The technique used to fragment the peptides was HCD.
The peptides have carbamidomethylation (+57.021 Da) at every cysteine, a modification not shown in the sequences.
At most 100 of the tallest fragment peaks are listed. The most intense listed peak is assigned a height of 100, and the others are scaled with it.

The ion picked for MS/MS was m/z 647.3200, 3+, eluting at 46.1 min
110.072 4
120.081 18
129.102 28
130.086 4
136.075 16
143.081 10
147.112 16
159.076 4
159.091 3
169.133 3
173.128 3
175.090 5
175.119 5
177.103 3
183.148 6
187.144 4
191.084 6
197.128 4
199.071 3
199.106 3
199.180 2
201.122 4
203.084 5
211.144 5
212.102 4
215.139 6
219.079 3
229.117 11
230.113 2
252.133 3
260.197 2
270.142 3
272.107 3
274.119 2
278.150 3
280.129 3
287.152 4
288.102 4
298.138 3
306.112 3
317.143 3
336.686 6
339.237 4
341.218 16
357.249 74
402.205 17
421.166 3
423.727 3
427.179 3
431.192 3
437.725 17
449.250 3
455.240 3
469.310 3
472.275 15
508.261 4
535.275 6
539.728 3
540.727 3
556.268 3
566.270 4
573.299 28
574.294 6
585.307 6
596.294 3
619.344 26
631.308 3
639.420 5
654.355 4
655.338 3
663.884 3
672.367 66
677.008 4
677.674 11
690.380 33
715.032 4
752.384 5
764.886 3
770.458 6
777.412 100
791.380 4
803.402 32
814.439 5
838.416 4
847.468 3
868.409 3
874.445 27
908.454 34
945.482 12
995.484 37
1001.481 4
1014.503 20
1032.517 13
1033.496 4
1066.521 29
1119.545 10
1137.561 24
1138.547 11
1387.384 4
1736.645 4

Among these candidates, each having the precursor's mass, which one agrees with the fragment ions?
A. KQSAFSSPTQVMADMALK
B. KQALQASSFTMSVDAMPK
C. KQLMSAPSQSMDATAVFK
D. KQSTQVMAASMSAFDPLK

KQSTQVMAASMSAFDPLK, listed as D.

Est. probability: 90%
Fragment annotation:
b2-H2O^2	120.081
y1-H2O	129.102
y1-NH3	130.086
int AA	143.081
y1	147.112
int AS	159.076
int MA-CO	175.090
int PL-CO	183.148
int SM-CO	191.084
int MA	203.084
int PL	211.144
int TQ-H2O	212.102
int SM	219.079
int TQ	230.113
y2	260.197
int MAA	274.119
b5-H2O^2	278.150
b5^2	287.152
int SMS-H2O	288.102
int SMS	306.112
int QST	317.143
b6^2	336.686
y3-H2O	339.237
y3	357.249
b7^2	402.205
int AFDP	431.192
b8^2	437.725
y4	472.275
b5-NH3	556.268
b5	573.299
y5	619.344
b6-H2O	654.355
b6-NH3	655.338
b6	672.367
y6	690.380
y7	777.412
b7	803.402
b8	874.445
y8	908.454
b9	945.482
y9	995.484
b10-H2O	1014.503
b10	1032.517
y10	1066.521
y11-H2O	1119.545
y11	1137.561